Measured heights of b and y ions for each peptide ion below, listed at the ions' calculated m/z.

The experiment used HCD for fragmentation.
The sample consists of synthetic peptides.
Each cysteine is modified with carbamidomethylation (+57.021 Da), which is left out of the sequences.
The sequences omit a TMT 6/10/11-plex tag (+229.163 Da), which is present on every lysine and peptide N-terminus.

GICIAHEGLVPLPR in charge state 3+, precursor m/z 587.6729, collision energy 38
m/z:175.119 | rel:12 | label:y1 / m/z:241.658 | rel:2 | label:y4²⁺ / m/z:272.172 | rel:17 | label:y2 / m/z:287.192 | rel:5 | label:b1 /
m/z:385.256 | rel:4 | label:y3 / m/z:400.276 | rel:23 | label:b2 / m/z:441.247 | rel:48 | label:b6²⁺ / m/z:482.309 | rel:81 | label:y4 /
m/z:505.768 | rel:42 | label:b7²⁺ / m/z:509.296 | rel:18 | label:y9²⁺ / m/z:534.279 | rel:82 | label:b8²⁺ / m/z:544.814 | rel:2 | label:y10²⁺ /
m/z:560.306 | rel:69 | label:b3 / m/z:581.377 | rel:28 | label:y5 / m/z:590.821 | rel:25 | label:b9²⁺ / m/z:640.355 | rel:9 | label:b10²⁺ /
m/z:673.390 | rel:57 | label:b4 / m/z:681.372 | rel:1 | label:y12²⁺ / m/z:694.461 | rel:11 | label:y6 / m/z:744.428 | rel:100 | label:b5 /
m/z:745.424 | rel:33 | label:b12²⁺ / m/z:751.482 | rel:83 | label:y7 / m/z:880.525 | rel:54 | label:y8 / m/z:1017.584 | rel:16 | label:y9 /
m/z:1088.621 | rel:5 | label:y10

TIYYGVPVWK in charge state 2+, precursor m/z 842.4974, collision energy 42
m/z:331.218 | rel:100 | label:b1 / m/z:376.276 | rel:55 | label:y1 / m/z:444.302 | rel:73 | label:b2 / m/z:562.355 | rel:64 | label:y2 /
m/z:607.365 | rel:53 | label:b3 / m/z:661.423 | rel:10 | label:y3 / m/z:758.476 | rel:76 | label:y4 / m/z:770.429 | rel:27 | label:b4 /
m/z:827.450 | rel:65 | label:b5 / m/z:857.545 | rel:4 | label:y5 / m/z:914.566 | rel:6 | label:y6 / m/z:926.518 | rel:20 | label:b6 /
m/z:1077.629 | rel:4 | label:y7 / m/z:1122.640 | rel:1 | label:b8 / m/z:1240.693 | rel:2 | label:y8

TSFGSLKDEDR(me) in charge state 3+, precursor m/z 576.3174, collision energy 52
m/z:189.135 | rel:100 | label:y1 / m/z:304.162 | rel:28 | label:y2 / m/z:331.218 | rel:17 | label:b1 / m/z:418.250 | rel:18 | label:b2 /
m/z:433.204 | rel:25 | label:y3 / m/z:548.231 | rel:4 | label:y4 / m/z:565.318 | rel:6 | label:b3 / m/z:622.340 | rel:10 | label:b4 /
m/z:709.372 | rel:8 | label:b5 / m/z:822.456 | rel:2 | label:b6

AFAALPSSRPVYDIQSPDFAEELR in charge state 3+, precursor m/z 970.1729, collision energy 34
m/z:175.119 | rel:26 | label:y1 / m/z:288.203 | rel:27 | label:y2 / m/z:301.207 | rel:26 | label:b1 / m/z:417.246 | rel:13 | label:y3 /
m/z:448.276 | rel:13 | label:b2 / m/z:519.313 | rel:20 | label:b3 / m/z:565.830 | rel:29 | label:b9²⁺ / m/z:590.350 | rel:36 | label:b4 /
m/z:703.434 | rel:53 | label:b5 / m/z:764.394 | rel:70 | label:y6 / m/z:802.935 | rel:100 | label:b13²⁺ / m/z:859.477 | rel:15 | label:b14²⁺ /
m/z:923.507 | rel:19 | label:b15²⁺ / m/z:967.023 | rel:23 | label:b16²⁺ / m/z:976.473 | rel:14 | label:y8 / m/z:1063.505 | rel:14 | label:y9 /
m/z:1073.062 | rel:40 | label:b18²⁺ / m/z:1103.542 | rel:23 | label:y19²⁺ / m/z:1160.084 | rel:14 | label:y20²⁺ / m/z:1195.603 | rel:18 | label:y21²⁺ /
m/z:1231.122 | rel:16 | label:y22²⁺ / m/z:1304.648 | rel:62 | label:y11 / m/z:1311.158 | rel:9 | label:b22²⁺

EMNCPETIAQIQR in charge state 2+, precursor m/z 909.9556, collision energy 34
m/z:175.119 | rel:60 | label:y1 / m/z:303.178 | rel:17 | label:y2 / m/z:359.213 | rel:100 | label:b1 / m/z:416.262 | rel:15 | label:y3 /
m/z:490.253 | rel:49 | label:b2 / m/z:544.320 | rel:14 | label:y4 / m/z:604.296 | rel:57 | label:b3 / m/z:615.357 | rel:30 | label:y5 /
m/z:728.441 | rel:15 | label:y6 / m/z:764.327 | rel:76 | label:b4 / m/z:829.489 | rel:38 | label:y7 / m/z:958.532 | rel:8 | label:y8 /
m/z:990.422 | rel:27 | label:b6 / m/z:1055.584 | rel:95 | label:y9 / m/z:1091.470 | rel:31 | label:b7 / m/z:1204.554 | rel:24 | label:b8 /
m/z:1215.615 | rel:31 | label:y10 / m/z:1275.591 | rel:24 | label:b9 / m/z:1329.658 | rel:30 | label:y11 / m/z:1403.650 | rel:20 | label:b10 /
m/z:1460.698 | rel:41 | label:y12 / m/z:1516.734 | rel:6 | label:b11 / m/z:1644.792 | rel:8 | label:b12

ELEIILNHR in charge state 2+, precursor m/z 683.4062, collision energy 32
m/z:175.119 | rel:100 | label:y1 / m/z:312.178 | rel:22 | label:y2 / m/z:359.213 | rel:54 | label:b1 / m/z:426.221 | rel:9 | label:y3 /
m/z:472.297 | rel:23 | label:b2 / m/z:539.305 | rel:13 | label:y4 / m/z:596.350 | rel:13 | label:b8²⁺ / m/z:601.339 | rel:56 | label:b3 /
m/z:652.389 | rel:18 | label:y5 / m/z:714.424 | rel:55 | label:b4 / m/z:765.473 | rel:32 | label:y6 / m/z:827.508 | rel:61 | label:b5 /
m/z:894.516 | rel:28 | label:y7 / m/z:940.592 | rel:37 | label:b6 / m/z:1007.600 | rel:51 | label:y8 / m/z:1054.635 | rel:40 | label:b7 /
m/z:1191.693 | rel:30 | label:b8

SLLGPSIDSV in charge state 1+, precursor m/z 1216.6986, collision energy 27
m/z:317.202 | rel:10 | label:b1 / m/z:430.286 | rel:39 | label:b2 / m/z:543.370 | rel:100 | label:b3 / m/z:600.392 | rel:63 | label:b4 /
m/z:617.314 | rel:14 | label:y6 / m/z:674.336 | rel:19 | label:y7 / m/z:784.477 | rel:21 | label:b6 / m/z:787.420 | rel:18 | label:y8 /
m/z:897.561 | rel:42 | label:b7 / m/z:900.504 | rel:10 | label:y9 / m/z:1012.588 | rel:89 | label:b8 / m/z:1099.620 | rel:24 | label:b9

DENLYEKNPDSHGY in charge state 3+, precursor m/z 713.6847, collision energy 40
m/z:182.081 | rel:31 | label:y1 / m/z:239.103 | rel:12 | label:y2 / m/z:345.197 | rel:65 | label:b1 / m/z:376.162 | rel:56 | label:y3 /
m/z:463.194 | rel:17 | label:y4 / m/z:474.240 | rel:42 | label:b2 / m/z:578.221 | rel:1 | label:y5 / m/z:588.283 | rel:100 | label:b3 /
m/z:675.273 | rel:8 | label:y6 / m/z:675.869 | rel:45 | label:b7²⁺ / m/z:701.367 | rel:63 | label:b4 / m/z:732.890 | rel:63 | label:b8²⁺ /
m/z:776.386 | rel:1 | label:y11²⁺ / m/z:781.417 | rel:8 | label:b9²⁺ / m/z:789.316 | rel:1 | label:y7 / m/z:838.930 | rel:75 | label:b10²⁺ /
m/z:864.430 | rel:22 | label:b5 / m/z:882.446 | rel:19 | label:b11²⁺ / m/z:993.473 | rel:21 | label:b6 / m/z:1146.574 | rel:1 | label:y8